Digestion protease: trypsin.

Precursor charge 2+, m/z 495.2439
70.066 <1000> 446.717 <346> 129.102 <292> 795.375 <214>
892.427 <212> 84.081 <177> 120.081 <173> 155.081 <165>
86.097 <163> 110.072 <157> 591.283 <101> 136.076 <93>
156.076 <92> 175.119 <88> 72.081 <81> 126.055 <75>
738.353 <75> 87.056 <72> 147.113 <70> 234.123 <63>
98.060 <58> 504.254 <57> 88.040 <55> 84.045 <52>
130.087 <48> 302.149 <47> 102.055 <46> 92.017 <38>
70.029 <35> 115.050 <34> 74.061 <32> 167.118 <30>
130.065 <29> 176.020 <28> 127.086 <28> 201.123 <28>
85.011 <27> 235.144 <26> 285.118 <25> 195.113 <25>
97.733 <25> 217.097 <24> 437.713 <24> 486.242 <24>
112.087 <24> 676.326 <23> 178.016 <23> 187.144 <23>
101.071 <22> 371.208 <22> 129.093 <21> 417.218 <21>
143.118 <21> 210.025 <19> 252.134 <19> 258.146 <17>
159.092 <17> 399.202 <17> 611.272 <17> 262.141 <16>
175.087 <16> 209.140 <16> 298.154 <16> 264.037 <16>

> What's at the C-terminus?
Arginine (R)

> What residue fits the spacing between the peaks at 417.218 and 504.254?
Difference 87.036, in line with serine (S) (residue mass 87.032).

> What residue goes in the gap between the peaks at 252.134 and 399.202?
Taking the difference yields 147.068, in agreement with phenylalanine (F), residue mass 147.068.

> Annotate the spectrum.
| m/z | ion |
|---|---|
| 70.07 | imm P |
| 84.05 | imm Q-NH3 |
| 87.06 | imm N |
| 101.07 | imm Q |
| 112.09 | imm R-NH3 |
| 120.08 | imm F |
| 127.09 | int. PG-CO |
| 155.08 | int. PG |
| 167.12 | a(2) |
| 175.12 | y(1) |
| 195.11 | b(2) |
| 234.12 | b(3)-H2O |
| 252.13 | b(3) |
| 302.15 | int. PGF |
| 371.21 | a(4) |
| 399.20 | b(4) |
| 417.22 | y(3) |
| 437.71 | y(8)-H2O 2+ |
| 446.72 | y(8) 2+ |
| 486.24 | y(4)-H2O |
| 504.25 | y(4) |
| 591.28 | y(5) |
| 738.35 | y(6) |
| 795.38 | y(7) |
| 892.43 | y(8) |

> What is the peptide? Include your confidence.
PPGFSSNQR (near certain, 99%)

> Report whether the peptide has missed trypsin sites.
There are none.